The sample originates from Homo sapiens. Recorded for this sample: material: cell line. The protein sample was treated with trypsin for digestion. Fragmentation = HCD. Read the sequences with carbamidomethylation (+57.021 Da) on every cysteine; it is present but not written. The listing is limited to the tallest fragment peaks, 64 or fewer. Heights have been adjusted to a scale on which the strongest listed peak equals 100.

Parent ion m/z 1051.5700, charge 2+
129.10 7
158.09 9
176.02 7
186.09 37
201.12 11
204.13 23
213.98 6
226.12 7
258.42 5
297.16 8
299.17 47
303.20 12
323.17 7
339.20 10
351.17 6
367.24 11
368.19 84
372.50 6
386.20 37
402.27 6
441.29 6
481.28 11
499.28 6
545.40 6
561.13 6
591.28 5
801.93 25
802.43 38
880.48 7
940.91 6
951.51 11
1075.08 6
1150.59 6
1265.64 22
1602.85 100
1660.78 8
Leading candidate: NAISLPQLNQAAYDSLVVGK selected as M+1
Probability: 90%
Chemical formula: C93H153N25O30
Calculated mass: 2100.1215 Da
Source protein: Cdc42 effector protein 1 (CDC42EP1, Q00587)
Residues: 118-137
Species: Homo sapiens
Measured neutral mass: 2101.125 Da (M+1 peak)
Peak labels: {"129.10": "y1-H2O", "158.09": "a2", "186.09": "b2", "201.12": "IS internal", "204.13": "y2", "226.12": "PQ internal", "299.17": "b3", "303.20": "y3", "339.20": "LPQ internal", "368.19": "b4-H2O", "386.20": "b4", "402.27": "y4", "481.28": "b5-H2O", "499.28": "b5", "801.93": "y15^2", "802.43": "y15^2 13C", "880.48": "y8", "951.51": "b9", "1150.59": "y11", "1602.85": "y15"}